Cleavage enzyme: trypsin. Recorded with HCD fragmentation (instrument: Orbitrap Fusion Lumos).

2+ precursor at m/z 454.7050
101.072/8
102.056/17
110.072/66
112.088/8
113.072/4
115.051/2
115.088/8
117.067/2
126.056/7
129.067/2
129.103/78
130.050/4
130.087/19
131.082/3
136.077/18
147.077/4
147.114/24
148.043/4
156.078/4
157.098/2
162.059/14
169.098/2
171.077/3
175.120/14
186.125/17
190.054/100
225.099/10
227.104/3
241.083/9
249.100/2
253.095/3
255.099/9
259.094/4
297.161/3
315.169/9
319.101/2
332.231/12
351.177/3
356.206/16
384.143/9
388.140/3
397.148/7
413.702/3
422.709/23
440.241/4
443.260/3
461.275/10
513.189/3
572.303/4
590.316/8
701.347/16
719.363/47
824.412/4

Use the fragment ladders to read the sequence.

The neutral mass is 907.395 Da for the 2+ precursor at m/z 454.7050.

y ladder as read from the C-terminus, with water plus a proton (19.018) as the base:
y1 147.114: +128.096 = K
y3 332.231: +185.117 = possibly G + K
y4 461.275: +129.044 = E
y5 590.316: +129.041 = E
y6 719.363: +129.047 = E
MH+ - last y ion: 189.04 = M(+15.99) with the terminal +42.01

Starting from a proton (1.007), the b series reads from the N-terminus:
b1 190.054: +189.047 = M(+15.99) with the terminal +42.01
b2 319.101: +129.047 = E

What the steps support is [+42.0106]-M[+15.9949]EEE[185.117 Da]K; they leave the rest open.

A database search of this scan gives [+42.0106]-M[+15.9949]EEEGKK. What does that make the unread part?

185.117: GK, 185.116 by calculation
Total: 907.396 Da calculated, 907.395 Da from the precursor.

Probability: 99%
Matched peaks:
  102.06 E immonium
  129.10 y1-H2O
  130.09 y1-NH3
  147.11 y1
  162.06 a1
  190.05 b1
  255.10 b2-CH4SO
  315.17 internal-EGK
  319.10 b2
  332.23 y3
  351.18 y6-H2O++
  384.14 b3-CH4SO
  388.14 internal-EEE
  422.71 prec-CH4SO++
  443.26 y4-H2O
  461.28 y4
  513.19 b4-CH4SO
  572.30 y5-H2O
  590.32 y5
  701.35 y6-H2O
  719.36 y6